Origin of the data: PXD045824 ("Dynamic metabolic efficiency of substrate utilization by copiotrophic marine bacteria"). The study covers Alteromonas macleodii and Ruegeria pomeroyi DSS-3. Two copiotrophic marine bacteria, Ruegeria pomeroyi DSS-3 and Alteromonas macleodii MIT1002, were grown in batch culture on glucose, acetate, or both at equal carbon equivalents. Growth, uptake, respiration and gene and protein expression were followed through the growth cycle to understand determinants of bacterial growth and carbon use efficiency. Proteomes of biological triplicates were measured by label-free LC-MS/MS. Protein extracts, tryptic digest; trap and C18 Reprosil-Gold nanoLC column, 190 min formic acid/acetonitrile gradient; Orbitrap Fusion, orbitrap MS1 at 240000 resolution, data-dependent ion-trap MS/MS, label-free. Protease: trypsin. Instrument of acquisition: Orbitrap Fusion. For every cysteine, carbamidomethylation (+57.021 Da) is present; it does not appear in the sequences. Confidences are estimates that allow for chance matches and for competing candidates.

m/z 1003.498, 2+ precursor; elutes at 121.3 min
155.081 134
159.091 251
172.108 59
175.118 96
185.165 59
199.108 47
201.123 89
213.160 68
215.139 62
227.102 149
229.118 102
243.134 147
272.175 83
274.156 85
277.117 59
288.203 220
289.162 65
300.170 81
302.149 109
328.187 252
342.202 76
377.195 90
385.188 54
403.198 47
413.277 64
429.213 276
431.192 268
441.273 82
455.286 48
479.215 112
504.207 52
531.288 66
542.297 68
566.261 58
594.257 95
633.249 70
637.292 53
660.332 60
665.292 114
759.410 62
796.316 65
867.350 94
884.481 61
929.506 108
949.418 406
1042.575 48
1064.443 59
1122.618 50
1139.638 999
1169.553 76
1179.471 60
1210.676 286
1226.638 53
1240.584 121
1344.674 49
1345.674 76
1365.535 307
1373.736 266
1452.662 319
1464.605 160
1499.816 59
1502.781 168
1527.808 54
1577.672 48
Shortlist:
- SDPGFEYAPIGLVELENR [0.99]
Modifications: none | Formula: C90H136N22O30 | Backbone bonds with an ion: 9 of 17 | Observed mass: 2004.981 Da
Identified fragments:
y1 175.118
y2 289.162
y4 531.288
y5 660.332
y8 929.506
y10 1139.638
y11 1210.676
y12 1373.736
y13 1502.781
b5 504.207
b6 633.249
b7 796.316
b8 867.350
y10-NH3 1122.618
int(PGF) 302.149
int(LVE) 342.202
int(PGFE) 431.192
int(LVEL) 455.286
int(PGFEY) 594.257
int(PGFEYA) 665.292